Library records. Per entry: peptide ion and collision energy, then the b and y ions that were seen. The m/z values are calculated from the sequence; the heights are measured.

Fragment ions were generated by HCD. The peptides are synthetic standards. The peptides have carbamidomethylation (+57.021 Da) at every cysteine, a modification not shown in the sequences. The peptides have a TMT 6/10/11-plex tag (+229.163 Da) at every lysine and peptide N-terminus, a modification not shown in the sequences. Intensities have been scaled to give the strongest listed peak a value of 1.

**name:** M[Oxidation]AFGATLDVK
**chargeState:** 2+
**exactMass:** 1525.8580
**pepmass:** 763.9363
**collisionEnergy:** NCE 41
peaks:
376.276 ... 0.510 (y1+)
377.206 ... 0.120 (b1+)
448.243 ... 0.060 (b2+)
475.344 ... 1.000 (y2+)
590.371 ... 0.230 (y3+)
595.311 ... 0.030 (b3+)
652.333 ... 0.020 (b4+)
703.455 ... 0.190 (y4+)
804.503 ... 0.140 (y5+)
824.417 ... 0.010 (b6+)
875.540 ... 0.070 (y6+)
932.561 ... 0.170 (y7+)
1052.528 ... 0.010 (b8+)
1079.630 ... 0.130 (y8+)
1150.667 ... 0.130 (y9+)
//

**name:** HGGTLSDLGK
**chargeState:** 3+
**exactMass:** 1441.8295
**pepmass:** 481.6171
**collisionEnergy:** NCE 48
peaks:
184.118 ... 0.240 (b1++)
212.629 ... 0.230 (b2++)
241.140 ... 0.270 (b3++)
291.664 ... 0.080 (b4++)
367.229 ... 0.310 (b1+)
376.276 ... 0.190 (y1+)
424.251 ... 0.160 (b2+)
433.297 ... 1.000 (y2+)
481.272 ... 0.420 (b3+)
510.300 ... 0.050 (y8++)
546.381 ... 0.160 (y3+)
582.320 ... 0.370 (b4+)
661.408 ... 0.050 (y4+)
695.404 ... 0.020 (b5+)
748.440 ... 0.050 (y5+)
782.436 ... 0.010 (b6+)
897.463 ... 0.030 (b7+)
//

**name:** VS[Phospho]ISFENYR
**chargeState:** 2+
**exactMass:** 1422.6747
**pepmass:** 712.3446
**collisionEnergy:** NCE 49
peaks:
175.119 ... 1.000 (y1+)
329.239 ... 0.570 (b1+)
338.182 ... 0.250 (y2+)
452.225 ... 0.300 (y3+)
496.237 ... 0.020 (b2+)
581.268 ... 0.040 (y4+)
728.336 ... 0.040 (y5+)
815.368 ... 0.060 (y6+)
928.452 ... 0.030 (y7+)
//